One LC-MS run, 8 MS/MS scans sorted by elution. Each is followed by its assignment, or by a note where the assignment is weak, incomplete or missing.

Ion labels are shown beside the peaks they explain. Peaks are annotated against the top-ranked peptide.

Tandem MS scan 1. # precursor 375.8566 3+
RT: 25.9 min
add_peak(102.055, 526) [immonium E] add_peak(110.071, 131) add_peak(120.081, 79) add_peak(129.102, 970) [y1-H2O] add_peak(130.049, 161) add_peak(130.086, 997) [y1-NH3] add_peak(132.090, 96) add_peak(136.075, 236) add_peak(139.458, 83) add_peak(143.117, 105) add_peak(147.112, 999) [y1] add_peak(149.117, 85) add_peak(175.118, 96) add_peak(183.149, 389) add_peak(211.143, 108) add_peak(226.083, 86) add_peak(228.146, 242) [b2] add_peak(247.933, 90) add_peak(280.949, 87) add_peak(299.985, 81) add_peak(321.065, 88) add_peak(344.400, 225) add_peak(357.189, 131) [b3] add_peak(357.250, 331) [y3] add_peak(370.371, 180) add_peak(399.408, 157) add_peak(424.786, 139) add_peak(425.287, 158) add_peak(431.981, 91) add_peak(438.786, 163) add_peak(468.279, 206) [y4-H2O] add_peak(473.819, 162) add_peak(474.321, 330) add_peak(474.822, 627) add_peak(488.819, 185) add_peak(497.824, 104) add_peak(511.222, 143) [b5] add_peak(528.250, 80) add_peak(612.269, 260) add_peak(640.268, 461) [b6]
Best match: RAEN(-nh3)GEEPIK (70%)

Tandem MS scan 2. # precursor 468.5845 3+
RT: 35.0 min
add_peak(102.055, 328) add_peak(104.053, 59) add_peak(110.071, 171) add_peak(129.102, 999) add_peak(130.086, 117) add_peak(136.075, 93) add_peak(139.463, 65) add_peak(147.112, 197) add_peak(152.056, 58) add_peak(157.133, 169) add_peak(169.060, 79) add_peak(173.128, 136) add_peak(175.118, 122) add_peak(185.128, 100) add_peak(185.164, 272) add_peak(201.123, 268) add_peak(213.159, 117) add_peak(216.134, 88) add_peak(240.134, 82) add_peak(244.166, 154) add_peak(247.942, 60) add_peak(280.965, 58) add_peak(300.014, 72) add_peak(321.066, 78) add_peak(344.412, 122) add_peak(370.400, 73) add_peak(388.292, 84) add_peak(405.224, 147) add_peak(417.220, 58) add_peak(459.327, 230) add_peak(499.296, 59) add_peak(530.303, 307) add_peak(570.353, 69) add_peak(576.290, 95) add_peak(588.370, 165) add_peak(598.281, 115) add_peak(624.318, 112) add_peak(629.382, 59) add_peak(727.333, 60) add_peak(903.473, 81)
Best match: no confident match

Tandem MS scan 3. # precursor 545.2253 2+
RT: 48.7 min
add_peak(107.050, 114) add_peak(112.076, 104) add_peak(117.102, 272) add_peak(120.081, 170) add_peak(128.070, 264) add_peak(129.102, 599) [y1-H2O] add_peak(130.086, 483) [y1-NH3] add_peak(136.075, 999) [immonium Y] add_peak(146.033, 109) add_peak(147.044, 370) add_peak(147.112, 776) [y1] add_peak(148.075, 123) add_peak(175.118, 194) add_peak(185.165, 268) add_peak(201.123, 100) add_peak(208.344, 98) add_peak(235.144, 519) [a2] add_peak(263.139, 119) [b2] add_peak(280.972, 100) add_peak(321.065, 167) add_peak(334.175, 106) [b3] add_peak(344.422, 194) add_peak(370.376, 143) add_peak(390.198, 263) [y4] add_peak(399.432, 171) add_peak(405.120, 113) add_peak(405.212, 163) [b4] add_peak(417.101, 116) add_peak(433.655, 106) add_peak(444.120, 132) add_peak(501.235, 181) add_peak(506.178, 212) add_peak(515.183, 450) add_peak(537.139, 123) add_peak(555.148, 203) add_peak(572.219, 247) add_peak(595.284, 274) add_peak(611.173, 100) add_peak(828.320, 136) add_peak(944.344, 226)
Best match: VYAAIEAGDK + an iron(III) ion in place of three protons (+52.911 Da) (site open) (90%)

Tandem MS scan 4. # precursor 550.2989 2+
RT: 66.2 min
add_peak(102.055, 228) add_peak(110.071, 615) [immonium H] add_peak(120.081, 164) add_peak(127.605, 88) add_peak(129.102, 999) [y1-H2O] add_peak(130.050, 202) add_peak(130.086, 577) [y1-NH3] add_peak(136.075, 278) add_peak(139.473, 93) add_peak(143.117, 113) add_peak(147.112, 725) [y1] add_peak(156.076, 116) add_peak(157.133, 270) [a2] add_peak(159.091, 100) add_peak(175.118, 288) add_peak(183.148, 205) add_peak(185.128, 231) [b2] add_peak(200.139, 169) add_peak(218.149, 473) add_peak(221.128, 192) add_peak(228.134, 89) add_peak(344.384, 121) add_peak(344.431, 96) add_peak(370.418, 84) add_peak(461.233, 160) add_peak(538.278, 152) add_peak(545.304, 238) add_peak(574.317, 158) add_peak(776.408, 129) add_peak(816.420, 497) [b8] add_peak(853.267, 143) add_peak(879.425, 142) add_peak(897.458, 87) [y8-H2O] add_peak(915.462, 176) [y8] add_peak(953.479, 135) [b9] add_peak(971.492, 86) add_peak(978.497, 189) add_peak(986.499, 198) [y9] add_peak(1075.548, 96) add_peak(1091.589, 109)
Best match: IAGINIPDHK with a sodium ion in place of a proton (+21.982 Da); the site is not settled (40%)

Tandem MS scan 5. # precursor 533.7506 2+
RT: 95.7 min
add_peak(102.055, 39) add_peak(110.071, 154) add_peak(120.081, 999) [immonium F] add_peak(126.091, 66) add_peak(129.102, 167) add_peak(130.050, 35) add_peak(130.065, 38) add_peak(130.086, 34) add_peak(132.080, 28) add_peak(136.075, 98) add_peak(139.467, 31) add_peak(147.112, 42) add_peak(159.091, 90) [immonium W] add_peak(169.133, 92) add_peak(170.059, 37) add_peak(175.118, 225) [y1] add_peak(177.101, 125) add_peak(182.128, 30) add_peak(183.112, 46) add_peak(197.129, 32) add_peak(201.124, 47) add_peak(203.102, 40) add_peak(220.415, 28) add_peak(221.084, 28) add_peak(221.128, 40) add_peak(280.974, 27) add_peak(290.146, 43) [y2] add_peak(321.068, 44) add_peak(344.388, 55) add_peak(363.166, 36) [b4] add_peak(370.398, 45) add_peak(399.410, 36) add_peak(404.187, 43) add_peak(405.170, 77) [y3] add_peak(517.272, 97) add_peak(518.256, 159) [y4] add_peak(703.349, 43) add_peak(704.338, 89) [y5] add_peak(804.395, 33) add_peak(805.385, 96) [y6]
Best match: GGFTWLN(deam)DR (95%)
Explained intensity: 52%
Residues whose order the peaks leave open: G1-F3

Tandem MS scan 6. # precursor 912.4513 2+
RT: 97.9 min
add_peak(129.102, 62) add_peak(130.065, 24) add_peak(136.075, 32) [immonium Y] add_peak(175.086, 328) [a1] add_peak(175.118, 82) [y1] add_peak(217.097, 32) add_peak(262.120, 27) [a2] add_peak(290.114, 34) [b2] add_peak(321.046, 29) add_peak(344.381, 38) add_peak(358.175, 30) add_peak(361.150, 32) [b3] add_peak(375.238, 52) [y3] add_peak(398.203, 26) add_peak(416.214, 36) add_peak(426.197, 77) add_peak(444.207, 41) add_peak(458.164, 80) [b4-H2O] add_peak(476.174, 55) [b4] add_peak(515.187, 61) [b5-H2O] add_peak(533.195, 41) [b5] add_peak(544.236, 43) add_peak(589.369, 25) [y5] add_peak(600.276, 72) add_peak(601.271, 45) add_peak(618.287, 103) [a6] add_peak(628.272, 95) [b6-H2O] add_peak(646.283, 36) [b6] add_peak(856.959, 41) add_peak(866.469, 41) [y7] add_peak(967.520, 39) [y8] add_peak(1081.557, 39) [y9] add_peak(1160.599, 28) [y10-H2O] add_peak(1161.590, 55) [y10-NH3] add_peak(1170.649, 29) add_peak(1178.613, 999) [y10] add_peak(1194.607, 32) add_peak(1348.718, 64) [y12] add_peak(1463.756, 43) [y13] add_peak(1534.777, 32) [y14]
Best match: W(ox)SADGLPNTYNTIISR (75%)

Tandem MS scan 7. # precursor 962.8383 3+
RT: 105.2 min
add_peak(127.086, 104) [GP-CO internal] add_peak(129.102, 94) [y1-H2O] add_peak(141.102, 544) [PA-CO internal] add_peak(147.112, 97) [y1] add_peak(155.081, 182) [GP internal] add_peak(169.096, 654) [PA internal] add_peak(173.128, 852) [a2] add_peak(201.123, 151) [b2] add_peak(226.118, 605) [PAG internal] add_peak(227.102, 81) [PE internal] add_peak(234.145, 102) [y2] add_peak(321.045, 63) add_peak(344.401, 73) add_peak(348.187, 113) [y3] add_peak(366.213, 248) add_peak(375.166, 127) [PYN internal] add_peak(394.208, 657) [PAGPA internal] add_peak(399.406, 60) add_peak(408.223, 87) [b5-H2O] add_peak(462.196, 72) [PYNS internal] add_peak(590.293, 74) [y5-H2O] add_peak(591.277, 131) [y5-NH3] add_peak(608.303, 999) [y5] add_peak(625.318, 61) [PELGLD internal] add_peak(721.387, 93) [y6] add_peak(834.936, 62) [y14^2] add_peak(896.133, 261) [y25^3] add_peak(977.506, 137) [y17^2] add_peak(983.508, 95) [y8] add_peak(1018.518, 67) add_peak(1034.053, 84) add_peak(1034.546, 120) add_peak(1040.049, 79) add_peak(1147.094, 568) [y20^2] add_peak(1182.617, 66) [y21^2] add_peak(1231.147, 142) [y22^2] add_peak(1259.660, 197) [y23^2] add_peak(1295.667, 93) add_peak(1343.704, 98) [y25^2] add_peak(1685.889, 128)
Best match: SIPAGPAPELGLDTSRPIMYVLPYNSK (75%)

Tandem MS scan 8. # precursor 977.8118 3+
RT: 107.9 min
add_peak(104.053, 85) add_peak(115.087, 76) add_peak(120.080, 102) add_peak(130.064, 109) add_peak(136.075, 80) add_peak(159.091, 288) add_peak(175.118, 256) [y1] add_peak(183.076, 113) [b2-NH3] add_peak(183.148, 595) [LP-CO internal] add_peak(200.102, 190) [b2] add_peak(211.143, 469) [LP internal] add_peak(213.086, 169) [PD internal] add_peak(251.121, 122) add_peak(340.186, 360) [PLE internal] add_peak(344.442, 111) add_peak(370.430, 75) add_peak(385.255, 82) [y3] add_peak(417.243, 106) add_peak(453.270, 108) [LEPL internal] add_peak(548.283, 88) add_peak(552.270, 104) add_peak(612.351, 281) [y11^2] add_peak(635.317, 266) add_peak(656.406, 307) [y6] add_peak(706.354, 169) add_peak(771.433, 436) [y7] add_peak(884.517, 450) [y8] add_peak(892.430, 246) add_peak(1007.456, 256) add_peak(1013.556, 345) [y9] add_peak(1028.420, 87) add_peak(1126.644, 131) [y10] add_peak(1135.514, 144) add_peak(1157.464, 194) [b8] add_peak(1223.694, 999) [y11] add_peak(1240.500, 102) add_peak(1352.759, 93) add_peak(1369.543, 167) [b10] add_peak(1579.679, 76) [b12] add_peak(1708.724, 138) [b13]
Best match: AQC(gsh)LAHDLPDPLEPLEIDGTLLPR (80%)

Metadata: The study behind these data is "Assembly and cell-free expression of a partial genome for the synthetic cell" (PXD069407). A multicistronic plasmid carrying several genes relevant to a synthetic cell, forming a partial minimal genome, was expressed in the recombinant PURE cell-free system. Conditions of this sample: material: cell-free expression reaction (PURE system); time: 16 h at 37 °C; extract: tryptic digest. The digesting enzyme was trypsin. The mass spectrometer used for acquisition was Q Exactive.